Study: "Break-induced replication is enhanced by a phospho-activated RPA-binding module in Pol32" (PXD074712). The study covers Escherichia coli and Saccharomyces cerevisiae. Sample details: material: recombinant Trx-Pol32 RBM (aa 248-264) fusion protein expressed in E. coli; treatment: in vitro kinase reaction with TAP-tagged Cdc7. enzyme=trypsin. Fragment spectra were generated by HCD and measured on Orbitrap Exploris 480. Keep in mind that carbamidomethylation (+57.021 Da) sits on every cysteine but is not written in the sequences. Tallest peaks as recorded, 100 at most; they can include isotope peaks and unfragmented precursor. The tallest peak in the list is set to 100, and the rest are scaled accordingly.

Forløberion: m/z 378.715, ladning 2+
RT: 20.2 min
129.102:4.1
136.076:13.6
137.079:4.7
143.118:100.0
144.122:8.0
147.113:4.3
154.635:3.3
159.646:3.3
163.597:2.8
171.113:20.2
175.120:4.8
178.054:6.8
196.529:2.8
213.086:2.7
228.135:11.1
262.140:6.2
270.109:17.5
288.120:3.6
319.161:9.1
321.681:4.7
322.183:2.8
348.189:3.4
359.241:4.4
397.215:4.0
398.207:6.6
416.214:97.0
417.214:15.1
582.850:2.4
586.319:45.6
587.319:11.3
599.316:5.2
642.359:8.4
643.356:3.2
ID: AVGLPGDK (0.99)
Modifications: none
Formula: C33H57N9O11
Calculated monoisotopic mass: 755.4178 Da
Explained intensity: 80%
Bonds covered: 6 of 7
Protein: Signal peptidase I (lepB, P00803)
Position in protein: 148-155
Neutral mass: 755.415 Da
Residues whose order the peaks leave open: A1-V2
Peak identities:
a2	143.118
y4	416.214
y6	586.319
b2	171.113
internal PGD	270.109
y4 iso1	417.214
y6 iso1	587.319
b3	228.135
y3	319.161
a2 iso1	144.122
y4-H2O	398.207
y2	262.140
y1	147.113
y1-H2O	129.102